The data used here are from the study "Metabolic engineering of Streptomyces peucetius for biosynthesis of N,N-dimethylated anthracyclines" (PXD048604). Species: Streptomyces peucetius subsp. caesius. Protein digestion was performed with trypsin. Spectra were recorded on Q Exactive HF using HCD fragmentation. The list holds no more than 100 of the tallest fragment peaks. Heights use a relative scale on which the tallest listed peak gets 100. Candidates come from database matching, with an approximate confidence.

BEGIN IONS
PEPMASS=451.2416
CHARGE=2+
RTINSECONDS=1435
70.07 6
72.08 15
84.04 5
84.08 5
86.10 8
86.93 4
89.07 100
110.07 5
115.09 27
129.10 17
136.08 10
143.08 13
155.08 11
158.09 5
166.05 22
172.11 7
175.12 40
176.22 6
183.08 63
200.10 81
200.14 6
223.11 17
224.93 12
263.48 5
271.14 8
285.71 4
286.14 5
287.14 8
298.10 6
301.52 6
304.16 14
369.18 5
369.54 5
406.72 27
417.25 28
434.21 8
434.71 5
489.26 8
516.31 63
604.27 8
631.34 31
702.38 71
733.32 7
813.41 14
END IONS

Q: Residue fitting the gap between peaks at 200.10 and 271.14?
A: That is a gap of 71.04, so it matches alanine (A) (residue mass 71.04).

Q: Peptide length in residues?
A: 8 residues.

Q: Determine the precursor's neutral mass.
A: Taking the proton mass 1.00728 off the m/z and then multiplying by 2 gives 900.469 Da.

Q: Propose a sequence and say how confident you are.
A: AQADVLER
Posterior probability: 99%
Could also be: nothing close

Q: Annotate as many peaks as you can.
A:
y1	175.12
y2	304.16
y3	417.25
y4	516.31
y5	631.34
y6	702.38
b2	200.10
b3	271.14
y1-NH3	158.09
y2-NH3	287.14
y7-NH3	813.41
y7-H2O^2+	406.72
b2-NH3	183.08
a2	172.11
internal-ADV	286.14
imm(V)	72.08
imm(E-H2O)	84.04
imm(L/I)	86.10

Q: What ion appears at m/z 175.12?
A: What appears at m/z 175.12 is y1, namely the last residue (R), charge 1+.